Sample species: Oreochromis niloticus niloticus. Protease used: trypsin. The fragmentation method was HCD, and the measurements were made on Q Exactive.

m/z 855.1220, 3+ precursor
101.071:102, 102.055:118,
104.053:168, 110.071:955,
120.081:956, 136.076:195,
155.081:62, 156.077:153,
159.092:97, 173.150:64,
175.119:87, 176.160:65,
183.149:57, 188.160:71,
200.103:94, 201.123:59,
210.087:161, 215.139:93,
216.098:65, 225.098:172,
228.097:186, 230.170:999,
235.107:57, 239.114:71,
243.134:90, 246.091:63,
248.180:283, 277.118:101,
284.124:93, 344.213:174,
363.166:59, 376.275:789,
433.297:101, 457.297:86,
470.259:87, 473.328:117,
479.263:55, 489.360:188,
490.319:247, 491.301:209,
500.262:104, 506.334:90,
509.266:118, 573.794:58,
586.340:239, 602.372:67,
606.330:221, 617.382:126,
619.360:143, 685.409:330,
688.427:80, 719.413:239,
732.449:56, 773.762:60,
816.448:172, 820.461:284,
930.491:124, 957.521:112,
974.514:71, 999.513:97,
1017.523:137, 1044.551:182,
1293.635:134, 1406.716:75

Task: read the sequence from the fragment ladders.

Precursor at m/z 855.1220 and 3+, hence neutral mass 2562.344 Da.

y series, C-terminal residue first, counted from water plus a proton (19.018):
y1 376.275: +357.257 = K(+229.16)
y2 491.301: +115.026 = D
y3 606.330: +115.029 = D
y4 719.413: +113.083 = L/I
y5 820.461: +101.048 = T
y6 957.521: +137.060 = H
y7 1044.551: +87.030 = S
From the final y ion to the full peptide (MH+): 1518.80 = a gap, left open

Start at 1.007 (a proton) and follow the b series from the N-terminus:
b1 344.213: +343.206 = N with the terminal +229.16
b2 457.297: +113.084 = L/I
b3 586.340: +129.043 = E
b4 685.409: +99.069 = V
b5 816.448: +131.039 = M
b6 930.491: +114.043 = N
b7 1017.523: +87.032 = S
b9 1293.635: +276.112 = possibly E + F (order not shown)
b10 1406.716: +113.081 = L/I

From b 1406.716, y 1044.551 and the neutral mass: 113.09 = L/I

Putting the steps together: (+229.16)-NLEVMNS[276.112]LLSHTLDDK(+229.16). This is not a full sequence. L is written for L/I.

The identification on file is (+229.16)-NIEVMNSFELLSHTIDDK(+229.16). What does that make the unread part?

- FE: calculated 276.111, observed 276.112
Calculated mass 2562.341 Da; observed 2562.344 Da.

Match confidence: confident, 99%
Annotated peaks: {"imm. E": 102.055, "imm. M": 104.053, "imm. H": 110.071, "imm. F": 120.081, "int(LS)": 201.123, "int(TI)": 215.139, "int(SH)": 225.098, "intact tag": 230.170, "int(SF)": 235.107, "int(HT)": 239.114, "int(IE)": 243.134, "int(MN)": 246.091, "int(FE)": 277.118, "b1": 344.213, "y1": 376.275, "b2": 457.297, "y6-H2O++": 470.259, "y6++": 479.263, "y2": 491.301, "b3": 586.340, "y3": 606.330, "b4": 685.409, "y4": 719.413, "b5": 816.448, "y5": 820.461, "b6": 930.491, "y6": 957.521, "b7-H2O": 999.513, "b7": 1017.523, "y7": 1044.551, "b9": 1293.635, "b10": 1406.716}